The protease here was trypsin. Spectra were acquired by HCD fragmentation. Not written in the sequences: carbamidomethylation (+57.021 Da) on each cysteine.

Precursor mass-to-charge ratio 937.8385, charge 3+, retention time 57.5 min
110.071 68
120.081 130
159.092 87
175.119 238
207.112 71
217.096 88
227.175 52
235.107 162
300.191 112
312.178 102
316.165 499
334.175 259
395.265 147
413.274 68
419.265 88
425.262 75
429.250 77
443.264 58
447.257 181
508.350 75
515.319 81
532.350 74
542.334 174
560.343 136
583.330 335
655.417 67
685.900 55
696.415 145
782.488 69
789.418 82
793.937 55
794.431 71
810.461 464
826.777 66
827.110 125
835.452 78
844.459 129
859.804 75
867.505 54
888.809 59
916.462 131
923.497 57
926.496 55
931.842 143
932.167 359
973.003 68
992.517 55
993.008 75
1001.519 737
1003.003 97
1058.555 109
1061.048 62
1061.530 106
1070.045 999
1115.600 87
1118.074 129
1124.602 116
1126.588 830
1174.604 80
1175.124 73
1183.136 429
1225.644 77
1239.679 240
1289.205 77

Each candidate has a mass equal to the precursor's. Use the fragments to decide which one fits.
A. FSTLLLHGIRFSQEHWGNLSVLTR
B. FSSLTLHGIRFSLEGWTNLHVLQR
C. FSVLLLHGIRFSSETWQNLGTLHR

Answer: C

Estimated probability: 0.99
Peak identities:
110.07 → H immonium
120.08 → F immonium
159.09 → W immonium
175.12 → y1+
207.11 → a2+
217.10 → b2-H2O+
227.18 → internal-LL
235.11 → b2+
300.19 → internal-SVL
312.18 → y2+
316.17 → b3-H2O+
334.18 → b3+
413.27 → internal-SVLL
419.27 → a4+
425.26 → y3+
429.25 → b4-H2O+
447.26 → b4+
532.35 → a5+
542.33 → b5-H2O+
560.34 → b5+
583.33 → y5+
655.42 → b6-H2O+
685.90 → b12++
696.42 → y6+
793.94 → b14++
810.46 → y7+
826.78 → y21+++
827.11 → y21+++ 13C
835.45 → b15-H2O++
844.46 → b15++
859.80 → y22+++
867.51 → b8+
916.46 → y15++
931.84 → prec-H2O+++
932.17 → prec-NH3+++
973.00 → y16++
992.52 → b17-H2O++
993.01 → b17-NH3++
1001.52 → b17++
1058.56 → b18++
1061.05 → y18-H2O++
1061.53 → y18-NH3++
1070.05 → y18++
1118.07 → y19-NH3++
1124.60 → y9+
1126.59 → y19++
1174.60 → y20-NH3++
1183.14 → y20++
1225.64 → y10+
1239.68 → y21++
1289.21 → y22++